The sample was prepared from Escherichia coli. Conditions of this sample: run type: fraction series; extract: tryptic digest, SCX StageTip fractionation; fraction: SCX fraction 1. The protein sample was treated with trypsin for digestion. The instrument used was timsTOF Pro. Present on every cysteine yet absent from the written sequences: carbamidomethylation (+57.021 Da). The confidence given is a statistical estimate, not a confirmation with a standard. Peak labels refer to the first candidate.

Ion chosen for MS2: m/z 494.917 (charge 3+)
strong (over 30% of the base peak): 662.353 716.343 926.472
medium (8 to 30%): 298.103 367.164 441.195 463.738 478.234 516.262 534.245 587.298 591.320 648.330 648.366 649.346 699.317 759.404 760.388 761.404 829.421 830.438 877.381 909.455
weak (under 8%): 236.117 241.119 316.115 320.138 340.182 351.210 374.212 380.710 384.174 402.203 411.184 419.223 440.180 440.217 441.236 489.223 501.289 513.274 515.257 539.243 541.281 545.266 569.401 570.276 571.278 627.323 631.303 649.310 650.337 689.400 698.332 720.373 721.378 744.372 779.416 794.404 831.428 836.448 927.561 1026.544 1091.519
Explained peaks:
  516.262 y4
  587.298 y5 +A
  716.343 y6 +E
  829.421 y7 +L
  926.472 y8 +P
  463.738 y8²⁺
  513.274 y9²⁺ +V
  570.276 y5-NH3
  698.332 y6-H2O
  699.317 y6-NH3
  909.455 y8-NH3
  539.243 b6-H2O
  340.182 int. PLE
Proposed sequence: AGEEAVPLEAGHRF
Match probability: 0.90
Modified residues: none | Formula: C65H99N19O21 | Calculated monoisotopic mass: 1481.7263 Da | Share of listed intensity explained: 30% | Cleavages seen: 6 of 13 | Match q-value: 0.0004 | Residues the ladder does not order: A1-A5, G11-F14